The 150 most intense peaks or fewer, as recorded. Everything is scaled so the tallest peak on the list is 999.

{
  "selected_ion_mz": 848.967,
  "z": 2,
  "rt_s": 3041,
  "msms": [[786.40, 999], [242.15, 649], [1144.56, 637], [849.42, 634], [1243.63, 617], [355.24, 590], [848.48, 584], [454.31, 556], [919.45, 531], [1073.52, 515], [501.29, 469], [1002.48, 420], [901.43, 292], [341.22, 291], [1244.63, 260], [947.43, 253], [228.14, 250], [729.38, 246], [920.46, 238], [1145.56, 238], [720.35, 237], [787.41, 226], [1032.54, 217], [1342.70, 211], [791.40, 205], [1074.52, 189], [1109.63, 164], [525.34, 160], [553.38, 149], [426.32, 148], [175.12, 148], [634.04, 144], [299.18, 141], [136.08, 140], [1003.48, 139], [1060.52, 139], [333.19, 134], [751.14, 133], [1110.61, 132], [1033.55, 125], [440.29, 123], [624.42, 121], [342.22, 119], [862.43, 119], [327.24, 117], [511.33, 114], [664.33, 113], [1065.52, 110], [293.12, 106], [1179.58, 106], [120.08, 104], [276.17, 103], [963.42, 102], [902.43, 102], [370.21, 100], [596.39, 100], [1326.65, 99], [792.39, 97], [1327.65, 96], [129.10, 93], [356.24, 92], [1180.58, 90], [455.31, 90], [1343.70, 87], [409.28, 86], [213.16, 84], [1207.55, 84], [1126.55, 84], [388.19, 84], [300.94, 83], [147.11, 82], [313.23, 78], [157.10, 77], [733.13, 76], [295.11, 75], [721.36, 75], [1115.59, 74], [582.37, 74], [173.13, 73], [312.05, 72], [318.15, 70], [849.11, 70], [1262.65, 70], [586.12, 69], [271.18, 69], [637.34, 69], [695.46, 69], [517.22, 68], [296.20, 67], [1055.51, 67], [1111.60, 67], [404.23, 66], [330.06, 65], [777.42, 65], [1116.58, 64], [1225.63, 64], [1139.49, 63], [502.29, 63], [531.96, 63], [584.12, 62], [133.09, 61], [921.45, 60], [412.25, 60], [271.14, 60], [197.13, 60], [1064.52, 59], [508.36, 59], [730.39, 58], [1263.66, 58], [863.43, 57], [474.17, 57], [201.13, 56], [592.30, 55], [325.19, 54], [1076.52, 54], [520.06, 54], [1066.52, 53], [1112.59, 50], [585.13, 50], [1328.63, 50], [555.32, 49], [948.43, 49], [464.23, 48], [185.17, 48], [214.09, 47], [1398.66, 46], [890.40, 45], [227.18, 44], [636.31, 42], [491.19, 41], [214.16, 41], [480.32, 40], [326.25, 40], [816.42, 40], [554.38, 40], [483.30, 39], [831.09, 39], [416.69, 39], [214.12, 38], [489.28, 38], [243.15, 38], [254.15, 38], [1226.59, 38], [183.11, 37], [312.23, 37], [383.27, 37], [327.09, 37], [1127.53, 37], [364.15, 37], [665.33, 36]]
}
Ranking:
  GAILVVAATDGPMPQTR (confident)
Formula: C73H125N21O23S | Monoisotopic mass: 1695.8978 Da | Intensity explained: 47% | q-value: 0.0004 | Precursor neutral mass: 1695.919 Da | Order not shown by the fragments: G1-I3, P12-M13
Assigned peaks: 786.40 (y7); 242.15 (b3); 1144.56 (y11); 1243.63 (y12); 355.24 (b4); 454.31 (b5); 1073.52 (y10); 501.29 (y4); 1002.48 (y9); 901.43 (y8); 341.22 (internal VVAA); 1244.63 (y12 iso1); 729.38 (y6); 1145.56 (y11 iso1); 787.41 (y7 iso1); 1342.70 (y13); 1074.52 (y10 iso1); 553.38 (b6); 175.12 (y1); 1003.48 (y9 iso1); 624.42 (b7); 327.24 (a4); 276.17 (y2); 902.43 (y8 iso1); 356.24 (b4 iso1); 455.31 (b5 iso1); 1343.70 (y13 iso1); 213.16 (internal LV); 1126.55 (y11-H2O); 1055.51 (y10-H2O); 404.23 (y3); 1225.63 (y12-H2O); 502.29 (y4 iso1); 730.39 (y6 iso1); 185.17 (internal LV-CO); 227.18 (internal IL); 214.16 (a3); 326.25 (internal ILV); 243.15 (b3 iso1); 1226.59 (y12-NH3); 312.23 (internal LVV); 383.27 (internal LVVA); 1127.53 (y11-NH3)

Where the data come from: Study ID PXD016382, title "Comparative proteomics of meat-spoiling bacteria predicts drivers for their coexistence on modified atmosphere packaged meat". Recorded for this sample: material: bacterial cells; medium: meat simulation medium; time: exponential growth phase. Proteolysis was carried out with trypsin. Instrument and fragmentation method: Q Exactive HF-X, HCD.